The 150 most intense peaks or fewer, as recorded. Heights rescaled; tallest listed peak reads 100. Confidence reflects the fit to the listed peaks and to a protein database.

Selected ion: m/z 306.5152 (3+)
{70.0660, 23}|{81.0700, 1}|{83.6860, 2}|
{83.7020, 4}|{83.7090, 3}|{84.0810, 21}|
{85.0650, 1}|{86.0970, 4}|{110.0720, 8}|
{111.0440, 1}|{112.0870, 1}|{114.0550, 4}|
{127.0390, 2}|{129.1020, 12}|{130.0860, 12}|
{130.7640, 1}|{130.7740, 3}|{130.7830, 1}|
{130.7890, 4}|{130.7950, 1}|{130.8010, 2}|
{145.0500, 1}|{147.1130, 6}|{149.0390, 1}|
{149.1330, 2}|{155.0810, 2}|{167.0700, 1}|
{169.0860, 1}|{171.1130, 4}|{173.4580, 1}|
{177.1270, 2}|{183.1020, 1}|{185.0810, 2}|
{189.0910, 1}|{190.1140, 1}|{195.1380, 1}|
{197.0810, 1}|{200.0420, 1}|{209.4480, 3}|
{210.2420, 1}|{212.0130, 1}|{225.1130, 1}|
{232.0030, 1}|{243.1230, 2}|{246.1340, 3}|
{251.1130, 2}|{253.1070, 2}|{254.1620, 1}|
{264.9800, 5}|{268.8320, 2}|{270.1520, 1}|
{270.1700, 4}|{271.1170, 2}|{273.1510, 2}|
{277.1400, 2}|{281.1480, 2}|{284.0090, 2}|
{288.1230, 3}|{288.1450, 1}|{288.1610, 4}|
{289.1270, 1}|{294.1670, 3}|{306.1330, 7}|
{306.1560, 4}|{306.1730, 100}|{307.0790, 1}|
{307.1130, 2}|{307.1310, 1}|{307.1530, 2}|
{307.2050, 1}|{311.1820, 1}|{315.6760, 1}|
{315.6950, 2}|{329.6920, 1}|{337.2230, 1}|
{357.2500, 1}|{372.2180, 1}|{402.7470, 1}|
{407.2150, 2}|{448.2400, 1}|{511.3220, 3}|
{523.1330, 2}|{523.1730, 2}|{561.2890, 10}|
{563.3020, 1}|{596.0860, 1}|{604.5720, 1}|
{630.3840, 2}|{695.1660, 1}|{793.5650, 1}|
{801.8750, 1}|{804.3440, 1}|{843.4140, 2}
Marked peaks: immonium P 70.0660, immonium K-17 84.0810, immonium L/I 86.0970, y1-18 129.1020, y1-17 130.0860, y1 147.1130, y6^2 315.6950, y3 357.2500, y5-18 511.3220, b6 561.2890, y6 630.3840
Assignment: SLSTATIPK
Est. probability: 0.65
Also possible: none
Neutral mass: 916.524 Da

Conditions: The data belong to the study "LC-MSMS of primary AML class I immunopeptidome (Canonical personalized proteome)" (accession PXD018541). Source species: Homo sapiens. Experimental condition: material: leukemic blasts; clinical group: acute myeloid leukemia; extract: MHC class I peptides. The peptides under study were measured in the absence of a protease digestion step. MS used: Q Exactive HF.